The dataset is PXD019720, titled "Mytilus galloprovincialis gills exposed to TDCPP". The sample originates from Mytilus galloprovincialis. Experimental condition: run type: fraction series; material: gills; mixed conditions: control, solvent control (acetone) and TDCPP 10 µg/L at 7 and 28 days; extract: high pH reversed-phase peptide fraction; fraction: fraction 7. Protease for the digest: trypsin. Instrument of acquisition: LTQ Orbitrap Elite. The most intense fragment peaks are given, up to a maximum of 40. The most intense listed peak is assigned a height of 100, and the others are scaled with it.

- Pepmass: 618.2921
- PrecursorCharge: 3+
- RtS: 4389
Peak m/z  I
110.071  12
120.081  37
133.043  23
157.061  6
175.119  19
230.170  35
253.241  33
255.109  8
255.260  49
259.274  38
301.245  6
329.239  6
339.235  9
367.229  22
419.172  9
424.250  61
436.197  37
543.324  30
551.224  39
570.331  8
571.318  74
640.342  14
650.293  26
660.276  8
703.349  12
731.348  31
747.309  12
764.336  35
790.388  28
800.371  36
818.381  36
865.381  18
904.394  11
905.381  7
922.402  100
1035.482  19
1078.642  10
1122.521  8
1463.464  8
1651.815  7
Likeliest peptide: (tmt)-HGFC(cam)SLGTNVDC(cam)TR [99%]
Mods: a TMT 6/10/11-plex tag on the N-terminus, carbamidomethylation on C4 and carbamidomethylation on C12
Elemental formula: C73[13C]4H122N23[15N]O25S2
Error: -0.8 ppm
Intensity explained: 80%
Bonds covered: 12 of 13
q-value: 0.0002
Species: Mytilus galloprovincialis
Annotation: y_1 +R at 175.119; y_3 +C(cam)T at 436.197; y_4 +D at 551.224; y_5 +V at 650.293; y_6 +N at 764.336; y_7 +T at 865.381; y_8 +G at 922.402; y_9 +L at 1035.482; y_10 +S at 1122.521; b_1 +(tmt)-H at 367.229; b_2 +G at 424.250; b_3 +F at 571.318; b_4 +C(cam) at 731.348; b_5 +S at 818.381; y_3-NH3 at 419.172; y_6-NH3 at 747.309; y_8-H2O at 904.394; y_8-NH3 at 905.381; b_5-H2O at 800.371; a_1 at 339.235; a_3 at 543.324; a_4 at 703.349; a_5 at 790.388; Imm-H at 110.071; Imm-F at 120.081; Imm-C(cam) at 133.043; tag ion at 230.170